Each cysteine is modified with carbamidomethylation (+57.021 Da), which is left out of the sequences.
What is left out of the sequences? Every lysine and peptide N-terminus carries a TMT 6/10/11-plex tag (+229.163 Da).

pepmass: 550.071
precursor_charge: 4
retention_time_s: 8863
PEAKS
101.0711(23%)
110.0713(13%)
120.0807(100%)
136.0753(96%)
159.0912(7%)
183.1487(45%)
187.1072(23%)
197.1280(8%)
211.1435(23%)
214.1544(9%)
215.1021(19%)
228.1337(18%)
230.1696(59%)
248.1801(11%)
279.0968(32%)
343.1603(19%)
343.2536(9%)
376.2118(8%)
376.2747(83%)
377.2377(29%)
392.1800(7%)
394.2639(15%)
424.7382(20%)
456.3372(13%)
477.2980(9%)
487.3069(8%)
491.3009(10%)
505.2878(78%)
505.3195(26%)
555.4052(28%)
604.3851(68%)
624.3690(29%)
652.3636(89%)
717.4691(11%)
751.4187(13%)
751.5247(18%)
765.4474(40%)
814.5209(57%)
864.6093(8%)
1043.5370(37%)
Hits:
1. FQFLYDVQLPIVEK [99%]
Mods: only the fixed ones
Calculated mass: 2196.2600 Da
Intensity explained: 78%
Stretches of unproven order: Q2-F3, Y5-D6, V7-L9
Identified fragments: 101.07: imm. Q | 120.08: imm. F | 136.08: imm. Y | 183.15: int(LP-CO) | 187.11: int(DV-CO) | 211.14: int(LP) | 215.10: int(DV) | 228.13: int(VQ) | 230.17: intact tag | 279.10: int(YD) | 343.16: int(DVQ) | 376.27: y(1) | 377.24: b(1) | 392.18: int(LYD) | 477.30: a(2) | 487.31: y(2)-H2O | 505.32: y(2) | 604.39: y(3) | 624.37: a(3) | 652.36: b(3) | 717.47: y(4) | 765.45: b(4) | 814.52: y(5) | 1043.54: b(6)

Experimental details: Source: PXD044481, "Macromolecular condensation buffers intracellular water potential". Sample organism: Mus musculus. Recorded for this sample: material: primary lung fibroblasts; tmt channels: control, hypoosmotic, hyperosmotic, low temperature, high temperature (duplicates) mixed in one run. The enzyme used for digestion was trypsin. Instrument = Q Exactive; fragmentation = HCD.